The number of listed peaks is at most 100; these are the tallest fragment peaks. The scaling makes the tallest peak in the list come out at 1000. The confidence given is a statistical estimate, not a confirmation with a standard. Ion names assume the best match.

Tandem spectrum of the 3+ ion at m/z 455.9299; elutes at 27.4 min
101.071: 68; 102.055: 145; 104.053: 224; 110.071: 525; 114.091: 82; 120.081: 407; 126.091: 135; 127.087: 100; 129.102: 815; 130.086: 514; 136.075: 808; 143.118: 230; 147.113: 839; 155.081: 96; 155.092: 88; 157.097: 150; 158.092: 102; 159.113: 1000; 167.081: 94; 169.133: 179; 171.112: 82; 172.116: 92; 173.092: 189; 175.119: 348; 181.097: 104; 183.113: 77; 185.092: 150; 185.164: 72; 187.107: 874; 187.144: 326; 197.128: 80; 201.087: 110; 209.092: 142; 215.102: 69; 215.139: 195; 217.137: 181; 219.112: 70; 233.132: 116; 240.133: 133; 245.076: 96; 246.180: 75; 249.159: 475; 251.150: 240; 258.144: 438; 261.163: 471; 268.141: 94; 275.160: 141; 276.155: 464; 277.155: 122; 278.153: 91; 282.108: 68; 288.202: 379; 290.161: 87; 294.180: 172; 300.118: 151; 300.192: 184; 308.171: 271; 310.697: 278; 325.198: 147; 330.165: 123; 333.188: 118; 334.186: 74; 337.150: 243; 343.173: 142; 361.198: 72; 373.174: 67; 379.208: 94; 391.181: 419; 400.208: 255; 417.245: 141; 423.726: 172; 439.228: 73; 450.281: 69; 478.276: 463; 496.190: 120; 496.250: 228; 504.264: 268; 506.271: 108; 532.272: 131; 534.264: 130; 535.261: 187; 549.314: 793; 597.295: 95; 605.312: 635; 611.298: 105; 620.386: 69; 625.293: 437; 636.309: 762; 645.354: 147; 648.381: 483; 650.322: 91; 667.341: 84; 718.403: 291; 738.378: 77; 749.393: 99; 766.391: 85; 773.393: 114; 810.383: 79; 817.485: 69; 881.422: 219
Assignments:
147.113 → y1
276.155 → y2
391.181 → y3
504.264 → y4
605.312 → y5
718.403 → y6
171.112 → b2
308.171 → b3
478.276 → b4
549.314 → b5
275.160 → b5++
648.381 → b6
129.102 → y1-H2O
130.086 → y1-NH3
258.144 → y2-H2O
373.174 → y3-H2O
290.161 → b3-H2O
143.118 → a2
450.281 → a4
620.386 → a6
330.165 → internal TID
379.208 → internal HK[+42.0106]A
102.055 → immonium E
110.071 → immonium H
126.091 → immonium K(ac)-NH3
Best hit: AVHK[+42.0106]AVLTIDEK [90%]
Modifications: acetylation on K4
Explained intensity: 37%
Bonds covered: 10 of 11
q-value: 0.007
Protein's organism: Homo sapiens
Observed mass: 1364.768 Da
Order not fixed by the main ion series: A1-V2

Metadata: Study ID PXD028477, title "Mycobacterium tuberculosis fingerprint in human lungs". The study's record names Homo sapiens and Mycobacterium tuberculosis H37Rv. Experimental condition: material: exhaled breath condensate; extract: total protein, trypsin digest. The proteins were cleaved with trypsin. Acquisition was done on Q Exactive HF-X.